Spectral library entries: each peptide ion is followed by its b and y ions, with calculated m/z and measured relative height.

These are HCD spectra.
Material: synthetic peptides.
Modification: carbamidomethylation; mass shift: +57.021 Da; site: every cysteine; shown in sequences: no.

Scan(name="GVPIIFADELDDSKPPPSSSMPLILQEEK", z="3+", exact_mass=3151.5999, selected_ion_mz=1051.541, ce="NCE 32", msms=[(826.932, 100, "y15++"), (1652.856, 76, "y15"), (1337.152, 44, "y24++"), (778.405, 40, "y14++"), (969.562, 39, "y8"), (254.150, 27, "b3"), (646.341, 27, "y5"), (1263.618, 26, "y23++"), (1393.694, 22, "y25++"), (480.318, 20, "b5"), (1228.099, 20, "y22++"), (1555.804, 19, "y14"), (367.234, 18, "b4"), (1458.751, 17, "y13"), (934.495, 14, "y17++"), (533.257, 13, "y4"), (1170.604, 12, "b11"), (992.009, 11, "y18++"), (1106.064, 10, "y20++"), (759.425, 9, "y6"), (1049.522, 9, "y19++"), (276.155, 8, "y2"), (405.198, 8, "y3"), (157.097, 7, "b2"), (147.113, 6, "y1"), (890.979, 6, "y16++"), (1187.634, 6, "y10"), (1274.666, 6, "y11"), (1498.762, 6, "y27++"), (627.386, 5, "b6"), (698.424, 5, "b7"), (729.879, 5, "y13++"), (485.284, 4, "y8++"), (942.493, 4, "b9"), (1100.602, 4, "y9"), (1361.698, 4, "y12"), (1285.631, 3, "b12"), (1450.236, 3, "y26++"), (872.509, 2, "y7")])

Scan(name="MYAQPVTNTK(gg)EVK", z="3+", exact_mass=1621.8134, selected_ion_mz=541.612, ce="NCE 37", msms=[(933.500, 100, "y7"), (295.111, 66, "b2"), (1129.621, 59, "y9"), (366.148, 38, "b3"), (494.207, 38, "b4"), (832.452, 37, "y6"), (617.362, 33, "y4"), (147.113, 30, "y1"), (718.409, 28, "y5"), (246.181, 22, "y2"), (565.314, 18, "y9++"), (1032.568, 18, "y8"), (591.260, 12, "b5"), (375.224, 9, "y3"), (689.327, 5, "b11++"), (690.328, 5, "b6"), (629.344, 4, "y10++")])

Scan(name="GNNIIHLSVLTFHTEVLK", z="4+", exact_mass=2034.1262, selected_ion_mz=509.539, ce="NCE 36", msms=[(172.072, 100, "b2"), (147.113, 92, "y1"), (726.414, 80, "y6"), (589.356, 78, "y5"), (508.624, 63, "y13+++"), (363.711, 56, "y6++"), (873.483, 47, "y7"), (974.531, 47, "y8"), (260.197, 46, "y2"), (487.769, 38, "y8++"), (437.245, 37, "y7++"), (544.311, 30, "y9++"), (1087.615, 28, "y9"), (693.903, 25, "y12++"), (359.265, 22, "y3"), (637.361, 22, "y11++"), (286.115, 20, "b3"), (762.426, 20, "b7"), (1273.715, 20, "y11"), (488.308, 13, "y4"), (546.319, 9, "y14+++"), (593.845, 9, "y10++"), (1386.799, 9, "y12"), (399.199, 7, "b4"), (512.283, 6, "b5"), (649.342, 6, "b6"), (1186.683, 6, "y10"), (818.975, 4, "y14++"), (363.210, 3, "y9+++"), (584.014, 2, "y15+++")])

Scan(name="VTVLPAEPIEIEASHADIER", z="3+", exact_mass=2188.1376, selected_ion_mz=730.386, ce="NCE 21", msms=[(888.942, 100, "y16++"), (300.192, 15, "b3"), (413.276, 15, "b4"), (945.484, 12, "y17++"), (995.018, 8, "y18++"), (201.123, 6, "b2"), (740.369, 5, "y6"), (804.897, 2, "y14++"), (840.415, 2, "y15++")])

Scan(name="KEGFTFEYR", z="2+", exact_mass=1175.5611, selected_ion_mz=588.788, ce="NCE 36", msms=[(919.431, 100, "y7"), (1048.473, 80, "y8"), (338.182, 48, "y2"), (715.341, 26, "y5"), (175.119, 19, "y1"), (614.293, 12, "y4"), (862.409, 12, "y6"), (258.145, 8, "b2"), (467.225, 6, "y3"), (315.166, 2, "b3"), (839.393, 2, "b7"), (462.235, 1, "b4")])

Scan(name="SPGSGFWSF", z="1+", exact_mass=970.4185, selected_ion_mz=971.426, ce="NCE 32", msms=[(533.235, 100, "b6"), (242.114, 76, "b3"), (719.315, 74, "b7"), (386.167, 55, "b5"), (806.347, 43, "b8"), (884.394, 42, "y8"), (166.086, 34, "y1"), (329.146, 29, "b4"), (253.118, 28, "y2"), (439.198, 26, "y3"), (185.092, 18, "b2")])

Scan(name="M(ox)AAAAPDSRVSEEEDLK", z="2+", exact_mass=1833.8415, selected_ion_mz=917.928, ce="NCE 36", msms=[(219.080, 100, "b2"), (260.197, 100, "y2"), (290.117, 84, "b3"), (1403.665, 78, "y12"), (147.113, 64, "y1"), (1191.585, 61, "y10"), (361.154, 55, "b4"), (1474.702, 25, "y13"), (1545.739, 22, "y14"), (702.336, 21, "y12++"), (375.224, 20, "y3"), (596.296, 20, "y10++"), (808.892, 19, "y15++"), (432.191, 17, "b5"), (1575.659, 15, "b15"), (737.855, 14, "y13++"), (504.266, 13, "y4"), (844.410, 11, "y16++"), (1616.776, 11, "y15"), (633.309, 10, "y5"), (773.373, 10, "y14++"), (849.384, 9, "y7"), (1306.612, 7, "y11"), (887.404, 4, "b9"), (948.452, 4, "y8"), (1202.547, 4, "b12"), (762.352, 3, "y6"), (1073.504, 3, "b11"), (1104.553, 3, "y9"), (1331.590, 3, "b13"), (1460.632, 3, "b14"), (788.333, 1, "b15++"), (1687.813, 1, "y16")])

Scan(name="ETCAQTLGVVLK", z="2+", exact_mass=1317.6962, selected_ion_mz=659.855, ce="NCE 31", msms=[(729.487, 100, "y7"), (928.583, 73, "y9"), (857.545, 66, "y8"), (515.355, 64, "y5"), (359.265, 44, "y3"), (260.197, 39, "y2"), (628.439, 36, "y6"), (1088.613, 36, "y10"), (147.113, 34, "y1"), (231.098, 12, "b2"), (458.334, 11, "y4"), (391.128, 10, "b3"), (544.810, 9, "y10++"), (462.165, 2, "b4"), (590.224, 2, "b5"), (595.334, 2, "y11++")])

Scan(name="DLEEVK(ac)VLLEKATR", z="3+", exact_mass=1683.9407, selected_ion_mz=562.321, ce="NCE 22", msms=[(728.922, 100, "y12++"), (664.401, 46, "y11++"), (229.118, 19, "b2"), (599.880, 19, "y10++"), (550.345, 17, "y9++"), (358.161, 7, "b3"), (359.216, 6, "y6++"), (465.293, 4, "y8++"), (487.203, 4, "b4"), (415.758, 2, "y7++"), (586.272, 2, "b5")])

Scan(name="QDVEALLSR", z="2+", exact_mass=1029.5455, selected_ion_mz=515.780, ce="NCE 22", msms=[(559.356, 100, "y5"), (375.235, 97, "y3"), (688.399, 88, "y6"), (488.319, 78, "y4"), (262.151, 59, "y2"), (787.467, 52, "y7"), (244.093, 41, "b2"), (343.161, 27, "b3"), (902.494, 15, "y8"), (394.237, 13, "y7++"), (472.204, 9, "b4"), (175.119, 7, "y1"), (344.703, 6, "y6++"), (543.241, 5, "b5"), (656.325, 4, "b6"), (769.409, 2, "b7")])

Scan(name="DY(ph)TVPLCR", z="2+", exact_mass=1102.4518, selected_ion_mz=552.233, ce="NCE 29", msms=[(545.286, 100, "y4"), (460.112, 25, "b3"), (745.403, 21, "y6"), (359.064, 18, "b2"), (644.355, 12, "y5"), (175.119, 3, "y1"), (273.147, 2, "y4++"), (335.150, 2, "y2"), (448.234, 2, "y3"), (559.180, 1, "b4")])